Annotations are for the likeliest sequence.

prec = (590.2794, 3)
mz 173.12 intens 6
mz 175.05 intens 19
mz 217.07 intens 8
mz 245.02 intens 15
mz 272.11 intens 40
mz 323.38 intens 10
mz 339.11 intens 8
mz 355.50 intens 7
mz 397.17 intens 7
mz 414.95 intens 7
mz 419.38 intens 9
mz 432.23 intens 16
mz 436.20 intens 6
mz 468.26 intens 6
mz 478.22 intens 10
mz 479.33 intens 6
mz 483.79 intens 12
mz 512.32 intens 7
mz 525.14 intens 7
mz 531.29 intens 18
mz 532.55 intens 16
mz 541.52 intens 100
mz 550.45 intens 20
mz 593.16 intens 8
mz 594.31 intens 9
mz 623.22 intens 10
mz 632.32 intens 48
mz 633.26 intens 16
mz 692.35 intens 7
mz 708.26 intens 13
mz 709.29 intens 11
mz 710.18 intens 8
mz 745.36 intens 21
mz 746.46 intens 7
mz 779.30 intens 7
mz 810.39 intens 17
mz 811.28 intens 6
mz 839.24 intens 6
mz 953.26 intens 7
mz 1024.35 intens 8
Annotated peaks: y1 +R 175.05, y3 +QE 432.23, y4 +V 531.29, y5 +T 632.32, y6 +L 745.36, b5 623.22, b7 +SE 839.24, b8 +N 953.26, b9 +A 1024.35, y14-H3PO4²⁺ 779.30, b3-H3PO4 339.11, b5-H3PO4 525.14, b8-H2O²⁺ 468.26, y5 iso1 633.26, y6 iso1 746.46
Possible peptides:
#1 LRS[Phospho]ADSENALTVQER, 0.95
Modified residues: phosphorylation on S3
Precursor mass error: +0.6 ppm
Source protein: Mitogen-activated protein kinase kinase kinase 3 (Map3k3, Q61084)
Position in protein: 335-349
Taxon: Mus musculus
Neutral mass: 1767.816 Da

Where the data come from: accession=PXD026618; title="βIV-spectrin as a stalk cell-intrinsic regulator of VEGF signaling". Sample from Mus musculus. The sample: material: endothelial cells; extract: phosphopeptide enrichment, Fe-NTA. The mass spectrometer used for acquisition was Orbitrap Fusion Lumos. Fragments were measured at unit resolution, so match them within 0.5 m/z.